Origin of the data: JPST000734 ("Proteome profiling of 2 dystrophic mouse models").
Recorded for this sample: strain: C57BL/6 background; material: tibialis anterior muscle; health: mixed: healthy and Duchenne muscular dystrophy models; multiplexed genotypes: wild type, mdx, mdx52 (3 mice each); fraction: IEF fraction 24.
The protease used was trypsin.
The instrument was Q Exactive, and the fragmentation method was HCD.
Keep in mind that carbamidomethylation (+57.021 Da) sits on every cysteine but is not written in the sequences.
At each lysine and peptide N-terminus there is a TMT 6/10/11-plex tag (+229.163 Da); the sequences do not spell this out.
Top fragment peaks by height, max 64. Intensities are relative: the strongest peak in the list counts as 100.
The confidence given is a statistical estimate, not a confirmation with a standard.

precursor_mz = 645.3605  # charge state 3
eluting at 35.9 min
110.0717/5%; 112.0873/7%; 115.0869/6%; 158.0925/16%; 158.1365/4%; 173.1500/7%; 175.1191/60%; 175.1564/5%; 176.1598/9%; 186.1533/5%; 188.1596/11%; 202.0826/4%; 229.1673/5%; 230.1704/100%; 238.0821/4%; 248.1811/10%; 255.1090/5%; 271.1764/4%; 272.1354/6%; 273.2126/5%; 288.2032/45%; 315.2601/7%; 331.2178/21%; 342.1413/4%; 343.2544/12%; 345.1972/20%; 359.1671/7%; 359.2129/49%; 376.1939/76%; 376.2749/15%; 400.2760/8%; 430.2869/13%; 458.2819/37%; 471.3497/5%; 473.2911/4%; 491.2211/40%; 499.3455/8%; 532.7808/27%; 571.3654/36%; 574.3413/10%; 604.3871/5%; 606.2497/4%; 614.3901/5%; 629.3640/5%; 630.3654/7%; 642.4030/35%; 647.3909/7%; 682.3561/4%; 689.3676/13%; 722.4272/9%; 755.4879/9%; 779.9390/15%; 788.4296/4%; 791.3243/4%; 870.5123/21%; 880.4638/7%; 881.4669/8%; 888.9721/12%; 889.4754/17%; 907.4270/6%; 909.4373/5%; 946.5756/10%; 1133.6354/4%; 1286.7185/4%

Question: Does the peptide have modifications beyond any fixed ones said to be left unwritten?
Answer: No modifications to list.

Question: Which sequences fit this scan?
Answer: EVLAIDKTDDSNR (confidence 99%)

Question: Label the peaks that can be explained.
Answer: 230.17 -> cleaved tag | 376.19 -> y3 | 175.12 -> y1 | 359.21 -> b1 | 491.22 -> y4 | 458.28 -> b2 | 571.37 -> b3 | 642.40 -> b4 | 532.78 -> y7^2 | 331.22 -> a1 | 870.51 -> b6 | 158.09 -> y1-NH3 | 779.94 -> b10^2 | 689.37 -> internal DKTD | 430.29 -> a2 | 574.34 -> internal DKT | 722.43 -> b9^2 | 755.49 -> b5 | 112.09 -> Imm-R-NH3 | 359.17 -> y3-NH3 | 272.14 -> y2-NH3 | 614.39 -> b7^2 | 606.25 -> y5 | 788.43 -> y12^2 | 682.36 -> y10^2 | 473.29 -> internal DK | 202.08 -> internal SN

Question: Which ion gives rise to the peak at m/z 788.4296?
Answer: At m/z 788.4296 the ion is y12^2, which denotes the last 12 residues (VLAIDKTDDSNR), charge 2+.

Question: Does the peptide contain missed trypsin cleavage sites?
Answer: It contains 1, located after K7.

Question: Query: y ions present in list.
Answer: y1, y3, y4, y5, y7, y10 and y12.

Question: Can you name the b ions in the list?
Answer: b1, b2, b3, b4, b5, b6, b7, b9 and b10.